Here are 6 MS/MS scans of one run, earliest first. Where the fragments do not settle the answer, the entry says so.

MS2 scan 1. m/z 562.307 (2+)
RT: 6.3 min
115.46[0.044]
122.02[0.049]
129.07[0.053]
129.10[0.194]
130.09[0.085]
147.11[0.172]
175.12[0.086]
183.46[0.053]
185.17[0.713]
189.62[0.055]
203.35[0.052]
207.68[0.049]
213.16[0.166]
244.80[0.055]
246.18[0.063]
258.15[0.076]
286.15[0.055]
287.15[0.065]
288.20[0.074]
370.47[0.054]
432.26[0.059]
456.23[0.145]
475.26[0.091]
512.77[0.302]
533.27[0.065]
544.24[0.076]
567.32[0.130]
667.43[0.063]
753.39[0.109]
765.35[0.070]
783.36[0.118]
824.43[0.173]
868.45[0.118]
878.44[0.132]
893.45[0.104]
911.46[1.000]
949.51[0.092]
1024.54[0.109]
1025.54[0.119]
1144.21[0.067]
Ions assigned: 147.11 = y1 +K, 246.18 = y2 +V, 753.39 = y7, 824.43 = y8 +A, 911.46 = y9 +S, 456.23 = y9++, 1024.54 = y10 +L, 512.77 = y10++, 213.16 = b2 +VL, 878.44 = b9, 129.10 = y1-H2O, 130.09 = y1-NH3, 893.45 = y9-H2O, 185.17 = a2, 1025.54 = y10 M+1
Leading candidate: VLSAADKGNVK with a sodium ion in place of a proton (+21.982 Da); the site is not settled, probability 90%
Organism: Bos taurus

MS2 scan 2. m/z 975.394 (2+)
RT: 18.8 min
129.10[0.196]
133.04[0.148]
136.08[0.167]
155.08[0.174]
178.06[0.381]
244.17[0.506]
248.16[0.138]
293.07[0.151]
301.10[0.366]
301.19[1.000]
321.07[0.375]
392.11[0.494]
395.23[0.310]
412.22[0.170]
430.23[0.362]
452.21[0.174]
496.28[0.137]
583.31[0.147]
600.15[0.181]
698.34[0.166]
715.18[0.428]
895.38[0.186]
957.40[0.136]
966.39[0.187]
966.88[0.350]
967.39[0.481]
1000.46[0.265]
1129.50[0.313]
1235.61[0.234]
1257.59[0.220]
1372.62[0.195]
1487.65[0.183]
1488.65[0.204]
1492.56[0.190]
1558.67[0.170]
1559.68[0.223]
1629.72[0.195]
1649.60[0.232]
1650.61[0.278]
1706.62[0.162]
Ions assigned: 244.17 = y2 +PK, 301.19 = y3 +G, 430.23 = y4 +E, 1235.61 = y11, 1487.65 = y13 +D[Cation:Na]D, 1558.67 = y14 +A, 1629.72 = y15 +A, 895.38 = y16++ +C[Carbamidomethyl], 321.07 = b2 +C[Carbamidomethyl]C[Carbamidomethyl], 392.11 = b3 +A, 600.15 = b5 +AD[Cation:Na], 715.18 = b6 +D, 1649.60 = b14, 1706.62 = b15 +G, 129.10 = y1-H2O, 412.22 = y4-H2O, 583.31 = y6-NH3, 133.04 = a1, 293.07 = a2, 966.39 = p-H2O++, 966.88 = p-NH3++, 155.08 = GP internal, 1488.65 = y13 M+1, 1559.68 = y14 M+1, 1650.61 = b14 M+1
Leading candidate: C[Carbamidomethyl]C[Carbamidomethyl]AADDKEAC[Carbamidomethyl]FAVEGPK with a sodium ion in place of a proton (+21.982 Da) (unlocalised), probability 90%
Organism: Bos taurus

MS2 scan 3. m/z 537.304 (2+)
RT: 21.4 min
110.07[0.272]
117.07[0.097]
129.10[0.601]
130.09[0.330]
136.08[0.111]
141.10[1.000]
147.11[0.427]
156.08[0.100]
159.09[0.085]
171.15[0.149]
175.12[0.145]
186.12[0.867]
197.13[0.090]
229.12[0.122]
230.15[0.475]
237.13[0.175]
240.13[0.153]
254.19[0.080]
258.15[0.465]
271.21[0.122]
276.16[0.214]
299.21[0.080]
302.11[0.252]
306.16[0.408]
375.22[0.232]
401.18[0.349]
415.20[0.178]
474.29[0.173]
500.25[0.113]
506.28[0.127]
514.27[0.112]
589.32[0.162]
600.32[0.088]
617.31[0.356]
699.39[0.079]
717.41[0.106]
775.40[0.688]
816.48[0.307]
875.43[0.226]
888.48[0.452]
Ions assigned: 147.11 = y1 +K, 276.16 = y2 +E, 375.22 = y3 +V, 474.29 = y4 +V, 589.32 = y5 +D, 775.40 = y6 +W, 888.48 = y7 +I, 186.12 = b1 +[Carbamidomethyl]-K, 299.21 = b2 +I, 600.32 = b4 +WD, 699.39 = b5 +V, 129.10 = y1-H2O, 130.09 = y1-NH3, 258.15 = y2-H2O, 271.21 = a2, 229.12 = VE internal, 302.11 = WD internal, 401.18 = WDV internal, 415.20 = IWD internal, 500.25 = WDVV internal, 514.27 = IWDV internal, 159.09 = imm W
Leading candidate: [Carbamidomethyl]-KIWDVVEK, probability 75%; K[Carbamidomethyl]IWDVVEK, probability 15%

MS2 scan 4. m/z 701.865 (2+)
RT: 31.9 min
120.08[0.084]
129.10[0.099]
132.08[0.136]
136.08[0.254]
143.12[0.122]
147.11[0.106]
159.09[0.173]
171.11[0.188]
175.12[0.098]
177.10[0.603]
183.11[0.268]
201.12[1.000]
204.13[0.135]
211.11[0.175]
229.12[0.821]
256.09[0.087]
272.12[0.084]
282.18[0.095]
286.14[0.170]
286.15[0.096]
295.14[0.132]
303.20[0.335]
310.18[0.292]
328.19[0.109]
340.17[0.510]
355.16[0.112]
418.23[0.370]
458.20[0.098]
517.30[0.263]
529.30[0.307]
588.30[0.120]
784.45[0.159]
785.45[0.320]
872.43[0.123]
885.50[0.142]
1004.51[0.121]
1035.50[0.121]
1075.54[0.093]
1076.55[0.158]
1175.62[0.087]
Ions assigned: 147.11 = y1 +K, 418.23 = y3 +D[Carbamidomethyl]V, 517.30 = y4 +V, 1004.51 = y8, 1075.54 = y9 +A, 229.12 = b2 +EV, 328.19 = b3 +V, 129.10 = y1-H2O, 211.11 = b2-H2O, 310.18 = b3-H2O, 201.12 = a2, 143.12 = VA-CO internal, 171.11 = VA internal, 272.12 = VD[Carbamidomethyl] internal, 286.14 = VAD internal, 286.15 = VW internal, 458.20 = WVD[Carbamidomethyl] internal, 159.09 = imm W
Leading candidate: EVVADSVWVD[Carbamidomethyl]VK, probability 25%; EVVADSVWVDVK[Carbamidomethyl], probability 20%

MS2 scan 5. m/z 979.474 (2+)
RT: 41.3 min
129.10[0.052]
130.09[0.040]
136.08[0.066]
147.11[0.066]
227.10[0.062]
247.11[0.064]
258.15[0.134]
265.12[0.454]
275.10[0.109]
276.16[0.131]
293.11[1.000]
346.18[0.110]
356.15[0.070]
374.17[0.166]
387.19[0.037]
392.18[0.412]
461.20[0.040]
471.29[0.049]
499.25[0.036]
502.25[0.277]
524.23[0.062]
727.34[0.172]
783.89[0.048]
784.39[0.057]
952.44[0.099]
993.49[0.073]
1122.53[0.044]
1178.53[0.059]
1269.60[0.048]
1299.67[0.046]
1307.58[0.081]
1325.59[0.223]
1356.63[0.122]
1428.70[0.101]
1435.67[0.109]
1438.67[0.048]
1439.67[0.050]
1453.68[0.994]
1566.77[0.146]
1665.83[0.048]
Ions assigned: 147.11 = y1 +K, 276.16 = y2 +E, 502.25 = y4 +PE, 1122.53 = y9, 1269.60 = y10 +F, 1356.63 = y11 +S, 1453.68 = y12 +P, 727.34 = y12++, 1566.77 = y13 +L, 783.89 = y13++, 1665.83 = y14 +V, 293.11 = b2 +EY, 392.18 = b3 +V, 129.10 = y1-H2O, 130.09 = y1-NH3, 258.15 = y2-H2O, 387.19 = y3-H2O, 1435.67 = y12-H2O, 275.10 = b2-H2O, 374.17 = b3-H2O, 1438.67 = b12-H2O, 1439.67 = b12-NH3, 265.12 = a2, 227.10 = EP internal, 356.15 = EPE internal, 136.08 = imm Y, 784.39 = y13++ M+1
Leading candidate: EYVLPSFEVQLEPEEK plus a sodium ion in place of a proton (+21.982 Da), site not determined, probability 90%
Organism: Bos taurus

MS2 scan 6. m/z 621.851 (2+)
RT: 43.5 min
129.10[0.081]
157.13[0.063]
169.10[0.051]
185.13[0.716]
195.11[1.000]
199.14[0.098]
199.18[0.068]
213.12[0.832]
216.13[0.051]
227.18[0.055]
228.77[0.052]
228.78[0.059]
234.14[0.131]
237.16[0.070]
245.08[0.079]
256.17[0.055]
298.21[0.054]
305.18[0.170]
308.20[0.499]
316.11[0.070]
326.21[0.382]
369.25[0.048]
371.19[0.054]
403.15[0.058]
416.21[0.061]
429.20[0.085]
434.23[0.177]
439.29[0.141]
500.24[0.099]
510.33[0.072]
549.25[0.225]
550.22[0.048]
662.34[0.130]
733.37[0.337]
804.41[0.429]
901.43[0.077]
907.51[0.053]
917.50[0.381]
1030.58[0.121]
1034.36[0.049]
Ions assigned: 234.14 = y2 +SK, 305.18 = y3 +A, 434.23 = y4 +E, 549.25 = y5 +D, 662.34 = y6 +I, 733.37 = y7 +A, 804.41 = y8 +A, 917.50 = y9 +L, 1030.58 = y10 +I, 213.12 = b2 +[Delta:H(2)C(2)]-VS, 326.21 = b3 +I, 439.29 = b4 +L, 510.33 = b5 +A, 129.10 = y1-H2O, 216.13 = y2-H2O, 416.21 = y4-H2O, 195.11 = b2-H2O, 308.20 = b3-H2O, 185.13 = a2, 298.21 = a3, 199.18 = IL-CO internal, 227.18 = IL internal, 245.08 = DE internal, 256.17 = LAA internal, 316.11 = DEA internal, 369.25 = ILAA internal, 371.19 = AAID internal, 403.15 = DEAS internal, 429.20 = AIDE internal
Leading candidate: [Delta:H(2)C(2)]-VSILAAIDEASK, probability 90%
Intensity explained: 90%
Bonds covered: 9 of 11
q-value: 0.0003
Organism: Bos taurus

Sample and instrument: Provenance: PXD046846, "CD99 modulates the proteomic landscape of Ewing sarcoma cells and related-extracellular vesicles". The sample material stems from Homo sapiens. Cleaved with trypsin. The instrument used was Q Exactive.